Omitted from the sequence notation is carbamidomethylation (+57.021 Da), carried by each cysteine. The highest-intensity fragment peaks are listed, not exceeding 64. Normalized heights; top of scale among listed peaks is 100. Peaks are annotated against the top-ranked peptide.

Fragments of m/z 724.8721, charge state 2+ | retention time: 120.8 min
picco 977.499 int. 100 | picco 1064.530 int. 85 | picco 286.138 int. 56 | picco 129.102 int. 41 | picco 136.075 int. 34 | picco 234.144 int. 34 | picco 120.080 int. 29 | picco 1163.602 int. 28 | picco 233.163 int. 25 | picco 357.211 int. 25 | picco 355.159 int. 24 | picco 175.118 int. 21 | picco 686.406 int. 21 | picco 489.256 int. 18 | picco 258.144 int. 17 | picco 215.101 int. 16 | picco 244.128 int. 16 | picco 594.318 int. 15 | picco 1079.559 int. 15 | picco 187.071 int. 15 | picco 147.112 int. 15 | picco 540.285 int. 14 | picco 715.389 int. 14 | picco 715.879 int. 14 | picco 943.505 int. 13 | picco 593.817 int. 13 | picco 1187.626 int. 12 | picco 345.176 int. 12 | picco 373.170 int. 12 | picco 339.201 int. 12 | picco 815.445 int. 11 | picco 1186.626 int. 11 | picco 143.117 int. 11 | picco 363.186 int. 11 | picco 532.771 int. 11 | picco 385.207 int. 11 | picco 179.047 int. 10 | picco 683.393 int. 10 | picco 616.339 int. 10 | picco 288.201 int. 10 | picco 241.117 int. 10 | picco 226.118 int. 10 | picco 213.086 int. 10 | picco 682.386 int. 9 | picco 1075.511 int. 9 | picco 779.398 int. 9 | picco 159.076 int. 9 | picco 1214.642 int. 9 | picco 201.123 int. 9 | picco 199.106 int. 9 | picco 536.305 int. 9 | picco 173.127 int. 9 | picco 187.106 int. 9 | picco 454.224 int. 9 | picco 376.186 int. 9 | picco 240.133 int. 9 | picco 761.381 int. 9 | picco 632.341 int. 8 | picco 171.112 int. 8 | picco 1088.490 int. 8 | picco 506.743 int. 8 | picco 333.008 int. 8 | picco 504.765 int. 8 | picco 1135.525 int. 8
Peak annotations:
175.118 → y1 +R
288.201 → y2 +I
616.339 → y5 +AQE
779.398 → y6 +Y
977.499 → y8 +PT
489.256 → y8²⁺
1064.530 → y9 +S
532.771 → y9²⁺
1163.602 → y10 +V
215.101 → b2 +VN(+0.98)
286.138 → b3 +A
385.207 → b4 +V
454.224 → b5-H2O
187.106 → a2
258.144 → a3
357.211 → a4
143.117 → int AV-CO
159.076 → int N(+0.98)A-CO
171.112 → int AV
187.071 → int N(+0.98)A
199.106 → int PT
373.170 → int N(+0.98)AVS
136.075 → imm(Y)
Interpretation: VN(+0.98)AVSPTYAQEIR, probability 98%
Elemental formula: C63H101N17O22
Calculated mass: 1447.7307 Da
Precursor mass error: -0.7 ppm
Explained intensity: 49%
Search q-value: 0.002
Precursor neutral mass: 1447.730 Da

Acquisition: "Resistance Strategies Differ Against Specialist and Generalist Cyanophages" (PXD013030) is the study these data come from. The sample: organism: Synechococcus; treatment: cyanophage infection. Peptides were generated by digestion with trypsin. The instrument in this experiment was Q Exactive; ions were fragmented by HCD.